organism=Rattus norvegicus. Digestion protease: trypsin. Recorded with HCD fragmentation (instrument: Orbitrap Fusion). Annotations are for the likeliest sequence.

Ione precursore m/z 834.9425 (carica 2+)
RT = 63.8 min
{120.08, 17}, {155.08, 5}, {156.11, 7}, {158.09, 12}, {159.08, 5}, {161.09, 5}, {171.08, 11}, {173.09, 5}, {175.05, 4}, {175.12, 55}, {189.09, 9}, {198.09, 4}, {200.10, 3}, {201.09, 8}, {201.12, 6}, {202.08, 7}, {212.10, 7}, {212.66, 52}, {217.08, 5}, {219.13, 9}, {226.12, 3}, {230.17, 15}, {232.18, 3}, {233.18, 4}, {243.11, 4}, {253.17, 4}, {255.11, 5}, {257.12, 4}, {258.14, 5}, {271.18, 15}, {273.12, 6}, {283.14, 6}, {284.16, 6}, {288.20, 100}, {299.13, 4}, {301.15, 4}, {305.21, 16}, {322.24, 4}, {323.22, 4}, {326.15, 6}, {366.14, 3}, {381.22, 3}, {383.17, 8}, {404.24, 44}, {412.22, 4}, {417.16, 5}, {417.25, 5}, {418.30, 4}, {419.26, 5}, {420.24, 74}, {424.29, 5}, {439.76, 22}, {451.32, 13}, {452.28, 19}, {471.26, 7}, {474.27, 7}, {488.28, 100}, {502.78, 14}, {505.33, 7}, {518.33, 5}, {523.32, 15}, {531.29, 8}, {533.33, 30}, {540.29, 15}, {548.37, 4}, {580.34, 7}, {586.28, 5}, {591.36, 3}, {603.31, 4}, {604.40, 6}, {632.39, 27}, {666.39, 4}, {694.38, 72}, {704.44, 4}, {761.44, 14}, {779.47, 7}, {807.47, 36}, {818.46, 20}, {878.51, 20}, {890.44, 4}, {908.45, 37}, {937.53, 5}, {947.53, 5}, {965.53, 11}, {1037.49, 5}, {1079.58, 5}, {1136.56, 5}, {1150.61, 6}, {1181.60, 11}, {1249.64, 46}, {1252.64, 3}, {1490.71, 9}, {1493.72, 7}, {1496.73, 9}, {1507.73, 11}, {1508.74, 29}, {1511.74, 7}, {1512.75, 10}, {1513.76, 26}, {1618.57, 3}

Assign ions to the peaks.
175.12 y1 +R, 288.20 y2 +I, 417.25 y3 +E, 488.28 y4 +A, 603.31 y5 +D, 908.45 y8 +GFT, 1037.49 y9 +E, 1136.56 y10 +V, 1249.64 y11 +L, 420.24 b1 +(tmtpro)-D, 533.33 b2 +L, 632.39 b3 +V, 761.44 b4 +E, 818.46 b5 +G, 965.53 b6 +F, 1181.60 b8 +TD, 1252.64 b9 +A, 158.09 y1-NH3, 271.18 y2-NH3, 471.26 y4-NH3, 586.28 y5-NH3, 890.44 y8-H2O, 505.33 a2, 604.40 a3, 937.53 a6, 173.09 AE-CO internal, 189.09 TD-CO internal, 201.09 AE internal, 217.08 TD internal, 417.16 TDAE internal, 120.08 Imm-F, 305.21 whole tag

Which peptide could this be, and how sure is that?
(tmtpro)-DLVEGFTDAEIR
Probability: 99%

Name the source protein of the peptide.
Chromodomain helicase DNA binding protein 2 (Chd2, A0A0G2KA92), residues 1139 to 1150.

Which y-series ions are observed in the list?
y1, y2, y3, y4, y5, y8, y9, y10 and y11.